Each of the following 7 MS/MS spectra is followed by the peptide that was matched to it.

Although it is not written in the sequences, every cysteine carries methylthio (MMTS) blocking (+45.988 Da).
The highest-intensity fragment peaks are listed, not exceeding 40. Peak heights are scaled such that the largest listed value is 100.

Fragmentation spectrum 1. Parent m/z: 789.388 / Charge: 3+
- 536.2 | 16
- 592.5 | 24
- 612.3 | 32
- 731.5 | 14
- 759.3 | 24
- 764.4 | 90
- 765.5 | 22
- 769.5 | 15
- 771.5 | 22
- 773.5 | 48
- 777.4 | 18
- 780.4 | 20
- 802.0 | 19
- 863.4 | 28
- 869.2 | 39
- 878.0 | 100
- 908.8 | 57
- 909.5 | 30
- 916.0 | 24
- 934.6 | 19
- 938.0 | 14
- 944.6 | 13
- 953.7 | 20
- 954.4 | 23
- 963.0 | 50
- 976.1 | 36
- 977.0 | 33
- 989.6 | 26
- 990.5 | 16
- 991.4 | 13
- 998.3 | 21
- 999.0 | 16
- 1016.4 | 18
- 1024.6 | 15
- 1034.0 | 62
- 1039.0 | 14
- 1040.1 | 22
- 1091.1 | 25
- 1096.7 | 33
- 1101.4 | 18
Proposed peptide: DAIAAGIFNDLGSGSNVDLCVIR
Confidence: 99%
Molecular formula: C100H164N28O34S2
Fragment ions:
  536.2 y4
  764.4 y6
  863.4 y7
  878.0 y16 2+
  934.6 y17 2+
  963.0 y18 2+
  998.3 y19 2+
  1034.0 y20 2+
  612.3 b7
  759.3 b8
  1101.4 b11
  802.0 b17 2+
  916.0 b19 2+
  1040.1 b21 2+
  1096.7 b22 2+
  765.5 y6 M+1

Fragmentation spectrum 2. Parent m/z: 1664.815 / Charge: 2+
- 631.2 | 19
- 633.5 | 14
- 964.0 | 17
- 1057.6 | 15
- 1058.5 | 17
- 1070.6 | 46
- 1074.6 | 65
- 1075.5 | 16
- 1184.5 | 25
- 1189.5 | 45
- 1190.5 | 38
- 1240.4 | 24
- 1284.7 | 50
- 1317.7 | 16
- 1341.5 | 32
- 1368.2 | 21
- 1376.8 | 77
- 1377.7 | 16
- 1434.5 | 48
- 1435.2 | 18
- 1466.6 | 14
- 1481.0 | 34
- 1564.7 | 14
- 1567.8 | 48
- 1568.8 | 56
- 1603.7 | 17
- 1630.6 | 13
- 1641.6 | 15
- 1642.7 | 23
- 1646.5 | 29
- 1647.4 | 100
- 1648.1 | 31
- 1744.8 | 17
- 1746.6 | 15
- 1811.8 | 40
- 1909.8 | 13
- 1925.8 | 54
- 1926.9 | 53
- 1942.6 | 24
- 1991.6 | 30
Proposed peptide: QAFDDAIAELDTLNEDSYKDSTLIMQLLR
Confidence: 99%
Molecular formula: C144H230N36O52S
Fragment ions:
  1317.7 y11
  1481.0 y12
  1567.8 y13
  1811.8 y15
  1925.8 y16
  964.0 y16 2+
  1184.5 y20 2+
  1284.7 y22 2+
  1341.5 y23 2+
  1376.8 y24 2+
  1434.5 y25 2+
  1646.5 b15
  631.2 b6-NH3
  1744.8 b16-NH3
  1057.6 y9-NH3 or b10-NH3
  1070.6 y18 2+ or b19 2+
  1074.6 y9 or b10
  1189.5 b11 or y10
  1926.9 y16 M+1

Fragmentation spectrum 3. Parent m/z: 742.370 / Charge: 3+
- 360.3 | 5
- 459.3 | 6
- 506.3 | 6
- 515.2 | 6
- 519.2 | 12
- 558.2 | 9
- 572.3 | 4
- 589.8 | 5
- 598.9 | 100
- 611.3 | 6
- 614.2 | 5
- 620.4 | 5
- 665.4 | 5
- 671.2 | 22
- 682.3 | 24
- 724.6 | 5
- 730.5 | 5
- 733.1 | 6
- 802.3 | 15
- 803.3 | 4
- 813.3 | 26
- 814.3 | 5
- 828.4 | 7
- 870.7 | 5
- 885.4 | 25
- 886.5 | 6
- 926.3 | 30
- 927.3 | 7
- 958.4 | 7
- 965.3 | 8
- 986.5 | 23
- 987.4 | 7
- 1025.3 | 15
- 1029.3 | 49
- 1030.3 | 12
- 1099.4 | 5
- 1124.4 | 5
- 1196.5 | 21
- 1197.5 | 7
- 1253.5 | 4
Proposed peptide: WTKPESDGGAPITGYIIEYK
Confidence: 90%
Molecular formula: C103H153N23O32
Fragment ions:
  665.4 y5
  828.4 y6
  885.4 y7
  986.5 y8
  1099.4 y9
  1196.5 y10
  598.9 y10 2+
  1029.3 b10
  515.2 b10 2+
  620.4 b12 2+
  671.2 b13 2+
  589.8 y10-H2O 2+
  682.3 y13-H2O 2+
  506.3 b10-H2O 2+
  611.3 b12-H2O 2+
  886.5 y7 M+1
  987.4 y8 M+1
  1030.3 b10 M+1
  1197.5 y10 M+1

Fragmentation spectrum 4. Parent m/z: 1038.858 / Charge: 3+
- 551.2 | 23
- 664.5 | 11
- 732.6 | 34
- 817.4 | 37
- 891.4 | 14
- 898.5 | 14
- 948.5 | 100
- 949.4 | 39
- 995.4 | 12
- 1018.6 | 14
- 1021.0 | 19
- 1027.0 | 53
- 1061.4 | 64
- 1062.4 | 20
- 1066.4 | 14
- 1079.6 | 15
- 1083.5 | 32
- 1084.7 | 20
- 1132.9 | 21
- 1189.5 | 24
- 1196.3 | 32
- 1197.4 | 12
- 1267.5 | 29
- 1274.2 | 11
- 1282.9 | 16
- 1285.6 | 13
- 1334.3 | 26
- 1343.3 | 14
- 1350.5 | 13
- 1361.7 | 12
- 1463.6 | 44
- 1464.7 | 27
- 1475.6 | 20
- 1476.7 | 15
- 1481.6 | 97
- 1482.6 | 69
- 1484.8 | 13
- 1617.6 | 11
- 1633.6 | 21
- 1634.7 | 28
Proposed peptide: QVTTPEEIAQVATISANGDGAIGNLISDAMK
Confidence: 90%
Molecular formula: C131H220N36O49S
Fragment ions:
  551.2 y5
  891.4 y8
  948.5 y9
  1061.4 y10
  1189.5 y12
  1361.7 y14
  1475.6 y15
  1633.6 y17
  817.4 y17 2+
  1343.3 y27 2+
  898.5 b8
  1267.5 b12
  1481.6 b14
  1282.9 b26 2+
  1285.6 y26-H2O 2+
  1334.3 y27-H2O 2+
  1350.5 b13-H2O
  1018.6 b21-H2O 2+
  1484.8 b30 2+ or y30-H2O 2+
  949.4 y9 M+1
  1062.4 y10 M+1
  1476.7 y15 M+1
  1482.6 b14 M+1

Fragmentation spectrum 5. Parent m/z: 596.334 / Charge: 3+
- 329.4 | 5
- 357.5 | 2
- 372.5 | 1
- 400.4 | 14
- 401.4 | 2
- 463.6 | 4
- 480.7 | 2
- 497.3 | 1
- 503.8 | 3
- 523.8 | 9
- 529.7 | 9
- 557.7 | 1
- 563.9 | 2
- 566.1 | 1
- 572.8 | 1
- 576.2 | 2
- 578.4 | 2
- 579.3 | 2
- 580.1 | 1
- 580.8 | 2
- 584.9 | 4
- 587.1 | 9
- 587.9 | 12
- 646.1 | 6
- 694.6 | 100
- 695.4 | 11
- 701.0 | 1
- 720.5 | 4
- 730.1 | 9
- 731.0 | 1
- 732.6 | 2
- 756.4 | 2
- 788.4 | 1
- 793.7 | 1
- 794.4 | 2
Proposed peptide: AEQAPPPPPPPAAPPKPK
Confidence: 90%
Molecular formula: C84H131N21O22
Fragment ions:
  646.1 y13 2+
  694.6 y14 2+
  463.6 y14 3+
  730.1 y15 2+
  794.4 y16 2+
  529.7 y16 3+
  400.4 b4
  401.4 b4 M+1

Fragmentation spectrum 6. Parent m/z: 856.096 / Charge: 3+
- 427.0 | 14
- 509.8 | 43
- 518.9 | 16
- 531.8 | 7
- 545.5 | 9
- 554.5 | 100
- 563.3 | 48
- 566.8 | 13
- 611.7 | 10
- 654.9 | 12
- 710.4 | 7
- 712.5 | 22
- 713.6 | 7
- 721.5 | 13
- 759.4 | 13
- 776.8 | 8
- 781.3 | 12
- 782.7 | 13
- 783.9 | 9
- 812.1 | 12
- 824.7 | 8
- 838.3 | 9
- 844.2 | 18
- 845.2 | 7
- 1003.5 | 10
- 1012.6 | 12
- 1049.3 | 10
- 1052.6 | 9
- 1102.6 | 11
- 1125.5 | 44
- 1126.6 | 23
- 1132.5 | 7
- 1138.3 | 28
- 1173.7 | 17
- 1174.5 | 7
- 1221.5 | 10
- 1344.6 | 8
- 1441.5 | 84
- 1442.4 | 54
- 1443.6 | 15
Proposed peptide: RPAAATAAAATTAPPPTPTTANTTAASD
Confidence: 90%
Molecular formula: C107H176N32O41
Fragment ions:
  1049.3 y11
  1344.6 y14
  1441.5 y15
  710.4 b8
  781.3 b9
  427.0 b10 2+
  1125.5 b13
  563.3 b13 2+
  611.7 b14 2+
  759.4 b17 2+
  1102.6 b24 2+
  1138.3 b25 2+
  1173.7 b26 2+
  1132.5 y12-H2O
  1126.6 b13 M+1
  1442.4 y15 M+1

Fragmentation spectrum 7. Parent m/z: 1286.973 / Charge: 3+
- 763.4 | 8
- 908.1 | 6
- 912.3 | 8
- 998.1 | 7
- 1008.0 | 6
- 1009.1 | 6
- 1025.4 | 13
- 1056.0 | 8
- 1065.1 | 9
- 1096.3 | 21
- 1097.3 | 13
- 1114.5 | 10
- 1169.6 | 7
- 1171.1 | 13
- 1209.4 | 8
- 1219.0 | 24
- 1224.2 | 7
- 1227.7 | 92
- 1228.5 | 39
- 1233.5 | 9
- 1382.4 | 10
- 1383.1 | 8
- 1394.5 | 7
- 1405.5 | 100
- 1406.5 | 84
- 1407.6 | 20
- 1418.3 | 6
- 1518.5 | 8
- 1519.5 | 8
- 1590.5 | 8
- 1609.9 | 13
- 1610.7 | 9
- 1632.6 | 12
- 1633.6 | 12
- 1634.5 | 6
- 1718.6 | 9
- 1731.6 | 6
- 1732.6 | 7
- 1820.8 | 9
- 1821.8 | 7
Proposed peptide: ILVVTDPEFDHQPVTEGSYVNIPVIALCSTDSPTR
Confidence: 90%
Molecular formula: C170H268N42O56S2
Fragment ions:
  763.4 y7
  912.3 y8
  1025.4 y9
  1096.3 y10
  1209.4 y11
  1405.5 y13
  1518.5 y14
  1632.6 y15
  1731.6 y16
  1233.5 y23 2+
  998.1 y27 3+
  1609.9 y29 2+
  1394.5 b12
  1590.5 b14
  1820.8 b16
  1114.5 b20 2+
  1171.1 b21 2+
  1227.7 b22 2+
  1382.4 b25 2+
  1224.2 y23-H2O 2+
  1219.0 b22-NH3 2+ or b22-H2O 2+
  1097.3 y10 M+1
  1406.5 y13 M+1
  1519.5 y14 M+1
  1633.6 y15 M+1
  1732.6 y16 M+1
  1821.8 b16 M+1

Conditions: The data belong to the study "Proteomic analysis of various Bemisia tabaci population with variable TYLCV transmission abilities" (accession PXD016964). The sample comes from Bemisia tabaci. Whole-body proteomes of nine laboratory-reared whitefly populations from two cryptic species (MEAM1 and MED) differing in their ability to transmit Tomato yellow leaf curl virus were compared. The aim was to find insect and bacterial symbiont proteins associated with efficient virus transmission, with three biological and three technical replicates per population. Sample details: material: whole adult insects; medium: cotton seedlings. The proteins had been digested by trypsin. Run on LTQ Orbitrap Velos. MS2 resolution: low (0.5 m/z tolerance).